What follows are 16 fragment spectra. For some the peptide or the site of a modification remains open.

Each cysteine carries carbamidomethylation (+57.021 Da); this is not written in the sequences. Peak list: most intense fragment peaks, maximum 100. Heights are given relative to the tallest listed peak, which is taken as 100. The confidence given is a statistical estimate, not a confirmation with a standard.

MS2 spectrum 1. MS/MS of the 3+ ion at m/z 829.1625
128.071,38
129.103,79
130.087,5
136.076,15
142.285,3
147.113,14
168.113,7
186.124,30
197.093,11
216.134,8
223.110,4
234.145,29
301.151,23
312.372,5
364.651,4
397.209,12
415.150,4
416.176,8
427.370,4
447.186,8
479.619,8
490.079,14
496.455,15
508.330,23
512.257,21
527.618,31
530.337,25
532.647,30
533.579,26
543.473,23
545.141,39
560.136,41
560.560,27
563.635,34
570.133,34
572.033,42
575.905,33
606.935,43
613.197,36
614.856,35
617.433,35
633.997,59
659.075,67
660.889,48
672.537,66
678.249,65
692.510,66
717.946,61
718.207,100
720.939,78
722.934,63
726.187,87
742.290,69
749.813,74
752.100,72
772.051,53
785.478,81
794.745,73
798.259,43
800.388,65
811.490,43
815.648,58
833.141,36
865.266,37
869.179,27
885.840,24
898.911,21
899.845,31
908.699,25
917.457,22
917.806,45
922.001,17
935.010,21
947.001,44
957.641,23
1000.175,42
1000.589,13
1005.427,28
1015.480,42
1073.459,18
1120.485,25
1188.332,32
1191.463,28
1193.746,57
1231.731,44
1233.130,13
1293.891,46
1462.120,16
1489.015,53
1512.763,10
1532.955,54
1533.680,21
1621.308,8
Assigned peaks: -
Interpretation: no peptide assigned

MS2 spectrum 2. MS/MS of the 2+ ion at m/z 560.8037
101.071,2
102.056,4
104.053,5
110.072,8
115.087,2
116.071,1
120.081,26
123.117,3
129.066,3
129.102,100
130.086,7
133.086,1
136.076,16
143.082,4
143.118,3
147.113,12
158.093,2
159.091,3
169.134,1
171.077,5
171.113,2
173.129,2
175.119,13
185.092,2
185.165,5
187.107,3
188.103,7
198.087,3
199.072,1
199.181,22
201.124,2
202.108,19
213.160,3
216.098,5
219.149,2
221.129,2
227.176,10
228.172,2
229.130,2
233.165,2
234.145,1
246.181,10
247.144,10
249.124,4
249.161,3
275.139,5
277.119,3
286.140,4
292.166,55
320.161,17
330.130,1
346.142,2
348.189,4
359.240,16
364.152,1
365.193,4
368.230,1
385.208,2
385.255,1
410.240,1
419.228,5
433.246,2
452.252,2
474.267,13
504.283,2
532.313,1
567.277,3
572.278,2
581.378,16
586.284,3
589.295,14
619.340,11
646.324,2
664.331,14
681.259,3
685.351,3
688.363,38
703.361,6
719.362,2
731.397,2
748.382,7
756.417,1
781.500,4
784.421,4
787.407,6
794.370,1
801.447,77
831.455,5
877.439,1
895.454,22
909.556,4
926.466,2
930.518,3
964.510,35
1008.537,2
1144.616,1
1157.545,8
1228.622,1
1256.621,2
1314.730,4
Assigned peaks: 801.447 (y7), 292.166 (a3), 688.363 (y6), 320.161 (b3), 136.076 (immonium Y), 175.119 (y1), 831.455 (b8), 784.421 (y7-NH3), 433.246 (b4), 504.283 (y4), 158.093 (y1-NH3)
Interpretation: YVGISPLTDR (possible)

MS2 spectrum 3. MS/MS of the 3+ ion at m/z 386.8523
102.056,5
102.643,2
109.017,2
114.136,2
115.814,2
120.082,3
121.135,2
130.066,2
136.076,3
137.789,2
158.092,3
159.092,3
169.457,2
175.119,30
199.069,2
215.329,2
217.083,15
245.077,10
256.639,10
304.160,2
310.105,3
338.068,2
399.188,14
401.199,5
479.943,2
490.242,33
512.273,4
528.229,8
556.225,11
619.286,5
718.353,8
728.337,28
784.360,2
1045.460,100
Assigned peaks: -
Interpretation: not identified

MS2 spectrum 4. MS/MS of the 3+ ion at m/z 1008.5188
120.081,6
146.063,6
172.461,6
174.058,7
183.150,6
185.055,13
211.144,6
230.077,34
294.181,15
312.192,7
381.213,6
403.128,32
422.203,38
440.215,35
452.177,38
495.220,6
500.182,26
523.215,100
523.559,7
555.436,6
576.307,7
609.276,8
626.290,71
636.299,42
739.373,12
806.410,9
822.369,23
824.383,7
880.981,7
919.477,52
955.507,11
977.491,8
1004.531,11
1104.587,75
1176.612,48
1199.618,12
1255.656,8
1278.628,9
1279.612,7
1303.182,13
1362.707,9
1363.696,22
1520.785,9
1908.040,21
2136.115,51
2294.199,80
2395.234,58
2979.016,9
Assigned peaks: -
Interpretation: not identified

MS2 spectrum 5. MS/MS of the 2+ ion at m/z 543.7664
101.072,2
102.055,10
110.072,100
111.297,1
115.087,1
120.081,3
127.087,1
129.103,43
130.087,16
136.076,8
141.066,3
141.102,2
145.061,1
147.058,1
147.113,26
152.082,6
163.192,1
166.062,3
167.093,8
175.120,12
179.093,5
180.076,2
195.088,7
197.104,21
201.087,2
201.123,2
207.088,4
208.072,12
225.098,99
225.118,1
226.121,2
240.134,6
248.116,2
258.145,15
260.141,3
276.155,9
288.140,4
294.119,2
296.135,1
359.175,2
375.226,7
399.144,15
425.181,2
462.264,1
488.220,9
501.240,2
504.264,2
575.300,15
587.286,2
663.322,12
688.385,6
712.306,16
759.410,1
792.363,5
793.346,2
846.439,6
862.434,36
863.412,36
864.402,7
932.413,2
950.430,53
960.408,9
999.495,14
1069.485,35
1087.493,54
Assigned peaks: -
Interpretation: unknown

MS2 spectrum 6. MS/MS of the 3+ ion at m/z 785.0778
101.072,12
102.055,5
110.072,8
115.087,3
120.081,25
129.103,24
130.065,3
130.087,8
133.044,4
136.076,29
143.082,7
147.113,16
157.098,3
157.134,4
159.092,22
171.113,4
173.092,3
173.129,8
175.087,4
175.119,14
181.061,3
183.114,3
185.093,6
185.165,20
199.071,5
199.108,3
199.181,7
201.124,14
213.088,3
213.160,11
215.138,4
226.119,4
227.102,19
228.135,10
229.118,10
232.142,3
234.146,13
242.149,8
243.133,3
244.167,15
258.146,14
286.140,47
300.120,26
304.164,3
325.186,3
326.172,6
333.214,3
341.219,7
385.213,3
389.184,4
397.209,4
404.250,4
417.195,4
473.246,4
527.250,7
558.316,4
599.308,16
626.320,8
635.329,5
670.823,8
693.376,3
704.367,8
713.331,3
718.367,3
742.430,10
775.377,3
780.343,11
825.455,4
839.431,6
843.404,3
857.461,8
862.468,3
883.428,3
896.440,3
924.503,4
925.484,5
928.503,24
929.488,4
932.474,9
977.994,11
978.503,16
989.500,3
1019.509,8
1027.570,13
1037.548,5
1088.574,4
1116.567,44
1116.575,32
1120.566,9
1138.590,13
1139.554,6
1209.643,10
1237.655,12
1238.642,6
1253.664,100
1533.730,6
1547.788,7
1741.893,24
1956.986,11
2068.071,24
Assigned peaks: -
Interpretation: none found

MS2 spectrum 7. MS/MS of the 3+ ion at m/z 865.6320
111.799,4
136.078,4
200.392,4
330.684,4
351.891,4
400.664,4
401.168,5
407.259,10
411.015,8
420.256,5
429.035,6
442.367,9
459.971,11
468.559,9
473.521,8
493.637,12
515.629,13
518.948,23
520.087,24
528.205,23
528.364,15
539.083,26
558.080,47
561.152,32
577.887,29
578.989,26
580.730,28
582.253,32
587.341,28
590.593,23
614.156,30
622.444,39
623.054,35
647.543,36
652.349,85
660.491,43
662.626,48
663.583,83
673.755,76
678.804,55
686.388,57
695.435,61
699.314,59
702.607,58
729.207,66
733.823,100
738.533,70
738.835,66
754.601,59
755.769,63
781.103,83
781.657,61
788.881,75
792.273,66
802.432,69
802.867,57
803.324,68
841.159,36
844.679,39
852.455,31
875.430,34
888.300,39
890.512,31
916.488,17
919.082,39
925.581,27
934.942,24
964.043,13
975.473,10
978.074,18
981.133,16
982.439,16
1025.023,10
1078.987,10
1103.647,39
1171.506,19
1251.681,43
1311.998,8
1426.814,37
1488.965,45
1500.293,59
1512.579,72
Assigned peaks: -
Interpretation: no reliable match

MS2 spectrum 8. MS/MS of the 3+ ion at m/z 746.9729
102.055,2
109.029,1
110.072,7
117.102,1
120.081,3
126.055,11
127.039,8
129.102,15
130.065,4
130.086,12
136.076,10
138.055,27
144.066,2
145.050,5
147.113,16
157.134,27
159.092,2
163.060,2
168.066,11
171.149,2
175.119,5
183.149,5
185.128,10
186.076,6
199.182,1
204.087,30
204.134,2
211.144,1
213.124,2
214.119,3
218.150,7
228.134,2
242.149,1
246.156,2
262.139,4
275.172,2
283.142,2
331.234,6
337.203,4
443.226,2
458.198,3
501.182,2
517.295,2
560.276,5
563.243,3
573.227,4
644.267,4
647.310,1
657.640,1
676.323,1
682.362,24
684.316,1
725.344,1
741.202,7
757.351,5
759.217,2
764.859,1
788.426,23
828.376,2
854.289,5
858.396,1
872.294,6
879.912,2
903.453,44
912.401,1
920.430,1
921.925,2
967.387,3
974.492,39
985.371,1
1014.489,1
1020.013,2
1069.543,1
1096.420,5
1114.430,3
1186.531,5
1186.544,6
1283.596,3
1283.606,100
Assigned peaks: -
Interpretation: no reliable match

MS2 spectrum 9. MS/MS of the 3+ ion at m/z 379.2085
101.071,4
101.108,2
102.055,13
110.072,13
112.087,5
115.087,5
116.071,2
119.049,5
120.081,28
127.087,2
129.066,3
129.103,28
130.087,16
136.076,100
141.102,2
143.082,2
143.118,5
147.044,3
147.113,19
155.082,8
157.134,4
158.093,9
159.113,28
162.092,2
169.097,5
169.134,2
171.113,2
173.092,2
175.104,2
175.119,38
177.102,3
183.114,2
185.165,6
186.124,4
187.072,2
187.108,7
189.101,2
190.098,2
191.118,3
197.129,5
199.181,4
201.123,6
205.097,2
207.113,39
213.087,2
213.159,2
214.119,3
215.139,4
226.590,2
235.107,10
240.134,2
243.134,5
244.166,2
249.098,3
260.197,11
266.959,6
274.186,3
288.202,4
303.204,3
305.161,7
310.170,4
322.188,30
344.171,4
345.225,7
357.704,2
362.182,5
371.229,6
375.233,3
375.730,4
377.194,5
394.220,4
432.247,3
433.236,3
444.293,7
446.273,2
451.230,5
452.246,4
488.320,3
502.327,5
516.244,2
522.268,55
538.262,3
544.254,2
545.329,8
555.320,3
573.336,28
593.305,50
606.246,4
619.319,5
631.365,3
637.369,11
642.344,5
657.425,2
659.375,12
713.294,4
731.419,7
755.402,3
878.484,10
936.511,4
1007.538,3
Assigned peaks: -
Interpretation: unassigned

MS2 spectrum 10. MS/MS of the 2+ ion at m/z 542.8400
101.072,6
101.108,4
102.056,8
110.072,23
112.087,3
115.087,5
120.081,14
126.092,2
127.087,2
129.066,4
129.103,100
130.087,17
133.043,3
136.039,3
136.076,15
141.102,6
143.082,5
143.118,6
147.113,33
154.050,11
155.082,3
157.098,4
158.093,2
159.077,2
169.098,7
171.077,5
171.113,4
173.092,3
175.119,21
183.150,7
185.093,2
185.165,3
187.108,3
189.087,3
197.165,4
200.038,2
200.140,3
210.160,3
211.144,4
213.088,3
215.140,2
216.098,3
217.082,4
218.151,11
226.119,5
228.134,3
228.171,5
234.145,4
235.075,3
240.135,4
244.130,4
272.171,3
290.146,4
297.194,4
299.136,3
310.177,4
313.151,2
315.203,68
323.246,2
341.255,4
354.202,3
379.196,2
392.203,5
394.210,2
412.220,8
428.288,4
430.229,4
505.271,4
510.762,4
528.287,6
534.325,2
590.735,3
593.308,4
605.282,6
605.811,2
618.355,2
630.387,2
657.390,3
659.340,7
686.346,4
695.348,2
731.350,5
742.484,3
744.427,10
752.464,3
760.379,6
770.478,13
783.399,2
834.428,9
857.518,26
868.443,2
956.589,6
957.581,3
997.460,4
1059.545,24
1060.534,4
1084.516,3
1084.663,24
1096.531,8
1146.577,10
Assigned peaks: -
Interpretation: unknown

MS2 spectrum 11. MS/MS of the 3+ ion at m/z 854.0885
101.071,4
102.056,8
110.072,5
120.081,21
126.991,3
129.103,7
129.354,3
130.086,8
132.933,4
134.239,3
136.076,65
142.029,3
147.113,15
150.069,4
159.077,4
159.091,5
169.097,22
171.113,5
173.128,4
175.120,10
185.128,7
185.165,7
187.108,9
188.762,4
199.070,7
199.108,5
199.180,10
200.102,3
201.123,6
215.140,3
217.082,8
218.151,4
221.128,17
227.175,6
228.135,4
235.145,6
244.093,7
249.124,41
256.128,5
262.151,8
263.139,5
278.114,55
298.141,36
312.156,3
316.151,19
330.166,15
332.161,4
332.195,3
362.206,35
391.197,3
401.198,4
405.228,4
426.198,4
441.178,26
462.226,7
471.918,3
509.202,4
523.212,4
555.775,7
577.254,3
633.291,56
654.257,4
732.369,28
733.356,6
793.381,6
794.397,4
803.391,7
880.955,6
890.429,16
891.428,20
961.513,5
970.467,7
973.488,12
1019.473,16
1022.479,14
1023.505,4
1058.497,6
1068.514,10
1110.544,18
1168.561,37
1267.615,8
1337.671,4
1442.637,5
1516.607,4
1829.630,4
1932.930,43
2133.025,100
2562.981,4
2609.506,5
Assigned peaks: 136.076 (immonium Y), 1932.930 (y17), 298.141 (b3-H2O), 169.097 (b2-H2O), 120.081 (immonium F), 316.151 (b3), 1110.544 (y10), 330.166 (int(SEL)), 147.113 (y1), 1022.479 (y18-NH3^2), 973.488 (y9), 187.108 (b2), 130.086 (y1-NH3), 102.056 (immonium E), 129.103 (y1-H2O), 555.775 (y10^2), 201.123 (y2-NH3), 880.955 (y15^2), 110.072 (immonium H), 1337.671 (y12), 794.397 (b14^2), 218.151 (y2), 101.071 (immonium Q), 332.195 (y3), 312.156 (int(SEL-H2O))
Interpretation: VSELAQGDYFLNLHADNLVENAK (probable)

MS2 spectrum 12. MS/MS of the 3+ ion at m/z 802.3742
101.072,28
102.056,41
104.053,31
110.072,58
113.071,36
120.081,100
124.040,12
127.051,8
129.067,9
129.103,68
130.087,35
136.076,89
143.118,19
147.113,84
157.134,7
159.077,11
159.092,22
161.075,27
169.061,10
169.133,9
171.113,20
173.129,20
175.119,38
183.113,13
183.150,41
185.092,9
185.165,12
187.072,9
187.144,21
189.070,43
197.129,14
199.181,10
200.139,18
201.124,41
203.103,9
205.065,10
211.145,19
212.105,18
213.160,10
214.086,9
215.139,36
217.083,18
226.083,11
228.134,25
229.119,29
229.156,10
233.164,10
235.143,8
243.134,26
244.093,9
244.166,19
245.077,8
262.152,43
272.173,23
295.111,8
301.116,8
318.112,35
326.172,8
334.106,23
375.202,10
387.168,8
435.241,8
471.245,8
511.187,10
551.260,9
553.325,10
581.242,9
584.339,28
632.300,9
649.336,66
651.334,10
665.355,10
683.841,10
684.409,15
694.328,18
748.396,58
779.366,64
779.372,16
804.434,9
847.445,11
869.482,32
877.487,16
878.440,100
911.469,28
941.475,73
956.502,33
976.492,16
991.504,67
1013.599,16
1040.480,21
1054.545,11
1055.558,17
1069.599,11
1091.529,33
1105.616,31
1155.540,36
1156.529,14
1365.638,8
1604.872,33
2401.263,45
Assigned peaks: 120.081 (immonium F), 136.076 (immonium Y), 147.113 (y1), 129.103 (y1-H2O), 649.336 (y5), 189.070 (b2), 102.056 (immonium E), 1155.540 (y9), 318.112 (b3), 130.087 (y1-NH3), 104.053 (immonium M), 101.072 (immonium Q), 911.469 (y7), 161.075 (a2), 684.409 (y6-CH4SO), 229.156 (y2-NH3), 511.187 (int(FM(ox)TD)), 326.172 (int(DPI))
Interpretation: GMEVLFM(ox)TDPIDEYVM(ox)QQVK (probable) or GM(ox)EVLFMTDPIDEYVM(ox)QQVK (unlikely)
These differ only in where the modification sits.

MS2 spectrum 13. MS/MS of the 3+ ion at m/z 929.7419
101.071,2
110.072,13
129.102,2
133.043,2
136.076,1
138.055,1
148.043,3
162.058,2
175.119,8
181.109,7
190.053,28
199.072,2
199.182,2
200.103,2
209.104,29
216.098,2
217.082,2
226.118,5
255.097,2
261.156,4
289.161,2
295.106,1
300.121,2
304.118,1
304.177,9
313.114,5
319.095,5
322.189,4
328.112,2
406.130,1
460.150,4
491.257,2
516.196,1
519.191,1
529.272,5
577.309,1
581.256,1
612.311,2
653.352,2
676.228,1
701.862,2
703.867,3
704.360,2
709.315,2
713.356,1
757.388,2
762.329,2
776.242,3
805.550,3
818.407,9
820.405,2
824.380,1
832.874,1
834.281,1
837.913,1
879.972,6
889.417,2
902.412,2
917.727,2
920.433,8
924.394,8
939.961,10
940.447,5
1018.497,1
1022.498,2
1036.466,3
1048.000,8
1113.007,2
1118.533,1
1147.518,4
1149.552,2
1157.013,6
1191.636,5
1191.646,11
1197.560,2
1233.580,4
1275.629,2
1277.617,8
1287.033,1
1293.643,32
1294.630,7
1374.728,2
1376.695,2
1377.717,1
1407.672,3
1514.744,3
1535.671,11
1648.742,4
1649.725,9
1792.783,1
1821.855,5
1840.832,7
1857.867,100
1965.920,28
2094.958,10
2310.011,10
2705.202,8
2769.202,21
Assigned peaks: 1293.643 (y12), 190.053 (b1), 110.072 (immonium H), 1157.013 (b21^2), 319.095 (b2), 261.156 (y2), 1407.672 (y13), 1275.629 (y12-H2O), 129.102 (y1-H2O), 612.311 (y5), 162.058 (a1), 101.071 (immonium Q), 255.097 (b2-CH4SO), 713.356 (y6), 834.281 (b7-H2O), 824.380 (y15-NH3^2), 406.130 (b3)
Interpretation: (ac)-M(ox)ESTDTEVTAQENPPTADVTHVDNK (probable)

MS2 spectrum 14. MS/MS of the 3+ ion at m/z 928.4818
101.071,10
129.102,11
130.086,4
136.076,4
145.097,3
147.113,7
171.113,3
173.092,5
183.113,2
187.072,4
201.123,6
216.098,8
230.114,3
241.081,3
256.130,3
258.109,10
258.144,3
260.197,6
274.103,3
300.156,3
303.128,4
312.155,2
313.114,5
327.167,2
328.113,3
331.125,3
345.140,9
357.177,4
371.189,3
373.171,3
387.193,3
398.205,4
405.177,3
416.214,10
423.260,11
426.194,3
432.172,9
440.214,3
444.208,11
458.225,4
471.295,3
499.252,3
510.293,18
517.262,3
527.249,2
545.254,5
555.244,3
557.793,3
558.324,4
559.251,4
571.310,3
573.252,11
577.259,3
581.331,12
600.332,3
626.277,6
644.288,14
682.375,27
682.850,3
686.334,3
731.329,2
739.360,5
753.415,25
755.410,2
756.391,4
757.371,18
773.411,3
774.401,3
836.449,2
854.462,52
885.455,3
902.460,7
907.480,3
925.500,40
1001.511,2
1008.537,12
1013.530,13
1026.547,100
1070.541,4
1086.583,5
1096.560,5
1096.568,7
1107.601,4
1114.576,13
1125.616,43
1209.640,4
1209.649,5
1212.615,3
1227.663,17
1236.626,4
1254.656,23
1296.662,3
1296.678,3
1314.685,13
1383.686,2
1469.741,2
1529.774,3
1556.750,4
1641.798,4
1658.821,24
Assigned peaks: 1026.547 (y10), 854.462 (y8), 1125.616 (y11), 925.500 (y9), 682.375 (y6), 753.415 (y7), 1658.821 (b16), 1254.656 (y12), 757.371 (b8), 510.293 (y4), 1227.663 (b12), 644.288 (b7), 1314.685 (b13), 1114.576 (b11), 1013.530 (b10), 581.331 (y5), 1008.537 (y10-H2O), 444.208 (b5), 129.102 (y1-H2O), 573.252 (b6), 423.260 (y3), 101.071 (immonium Q), 416.214 (a5), 258.109 (int(QE)), 432.172 (int(SSQE)), 345.140 (int(SQE)), 216.098 (int(SQ)), 147.113 (y1), 201.123 (int(LS)), 260.197 (y2), 626.277 (b7-H2O), 739.360 (b8-H2O), 313.114 (b4-H2O), 1096.560 (b11-H2O), 1086.583 (a11), 1209.649 (b12-H2O), 173.092 (int(TA)), 545.254 (a6), 458.225 (int(QEVT)), 756.391 (b15-H2O^2), 187.072 (b2), 130.086 (y1-NH3), 1641.798 (b16-NH3), 1107.601 (y11-H2O), 357.177 (int(QEV)), 303.128 (a4), 136.076 (immonium Y), 373.171 (int(DSGL)), 1296.678 (b13-H2O), 331.125 (b4), 258.144 (int(SGL)), 557.793 (b11^2), 1529.774 (b15), 230.114 (int(QT)), 907.480 (y9-H2O), 426.194 (b5-H2O), 682.850 (y13-H2O^2), 555.244 (b6-H2O), 471.295 (int(LKQT)), 171.113 (int(GL)), 145.097 (int(TA-CO)), 274.103 (b3), 300.156 (int(GLE)), 371.189 (int(GLEA)), 183.113 (int(LS-H2O)), 836.449 (y8-H2O), 1469.741 (y14)
Interpretation: ADSGLEALKQTLSSQEVTATATASYLK (confident)

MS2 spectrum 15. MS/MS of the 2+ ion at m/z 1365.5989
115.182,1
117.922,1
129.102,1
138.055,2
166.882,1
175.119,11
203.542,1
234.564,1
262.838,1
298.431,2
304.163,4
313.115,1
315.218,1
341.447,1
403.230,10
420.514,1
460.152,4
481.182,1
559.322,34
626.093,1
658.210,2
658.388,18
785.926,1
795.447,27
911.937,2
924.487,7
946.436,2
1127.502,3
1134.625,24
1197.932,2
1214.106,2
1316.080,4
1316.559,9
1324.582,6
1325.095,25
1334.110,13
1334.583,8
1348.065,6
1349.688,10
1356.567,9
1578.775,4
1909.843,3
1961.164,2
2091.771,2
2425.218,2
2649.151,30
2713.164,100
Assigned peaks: 559.322 (y5), 795.447 (y7), 1134.625 (y10), 658.388 (y6), 175.119 (y1), 403.230 (y3), 924.487 (y8), 1578.775 (y15), 460.152 (b4-NH3), 304.163 (y2), 1127.502 (y22^2), 946.436 (y19-NH3^2), 313.115 (b3-NH3)
Interpretation: QSNM(ox)SEESGGEGGDTNPLEHVGVVER (probable)

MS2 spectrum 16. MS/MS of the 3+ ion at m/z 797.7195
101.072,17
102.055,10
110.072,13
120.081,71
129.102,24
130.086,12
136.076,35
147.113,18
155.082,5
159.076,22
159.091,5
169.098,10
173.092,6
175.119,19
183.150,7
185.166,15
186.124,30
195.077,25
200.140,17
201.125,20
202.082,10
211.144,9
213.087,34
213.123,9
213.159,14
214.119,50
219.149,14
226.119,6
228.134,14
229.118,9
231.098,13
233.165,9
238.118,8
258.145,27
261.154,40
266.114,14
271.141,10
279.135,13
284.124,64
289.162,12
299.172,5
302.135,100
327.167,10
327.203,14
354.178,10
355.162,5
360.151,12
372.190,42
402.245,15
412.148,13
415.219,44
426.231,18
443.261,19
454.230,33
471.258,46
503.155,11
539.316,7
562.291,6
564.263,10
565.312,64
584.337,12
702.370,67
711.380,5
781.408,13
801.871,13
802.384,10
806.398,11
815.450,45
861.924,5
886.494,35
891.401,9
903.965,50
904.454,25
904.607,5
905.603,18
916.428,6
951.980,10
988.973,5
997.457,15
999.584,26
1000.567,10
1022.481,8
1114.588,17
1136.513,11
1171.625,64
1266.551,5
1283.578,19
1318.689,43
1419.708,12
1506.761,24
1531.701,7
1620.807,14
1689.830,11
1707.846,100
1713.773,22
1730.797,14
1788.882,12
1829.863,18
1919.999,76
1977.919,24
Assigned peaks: 302.135 (b3), 120.081 (immonium F), 284.124 (b3-H2O), 415.219 (b4), 261.154 (y2), 213.087 (b2-H2O), 129.102 (y1-H2O), 1713.773 (y15-NH3), 1283.578 (y11), 1829.863 (y16), 147.113 (y1), 101.072 (immonium Q), 1730.797 (y15), 801.871 (y14^2), 231.098 (b2), 130.086 (y1-NH3), 806.398 (y7), 1136.513 (y10), 564.263 (y5), 102.055 (a1), 1022.481 (y9), 1531.701 (y13), 562.291 (b5), 299.172 (int(VQA)), 988.973 (y17^2), 1266.551 (y11-NH3)
Interpretation: (ac)-STALFVQATFFNTDNKSTDNK (confident)

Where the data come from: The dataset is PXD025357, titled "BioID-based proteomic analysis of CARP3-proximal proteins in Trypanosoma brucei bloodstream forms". Sample origin: Trypanosoma brucei. Proteins were proteolysed with trypsin. Recorded on Q Exactive. Note that fragments of known charge are reported as if singly charged.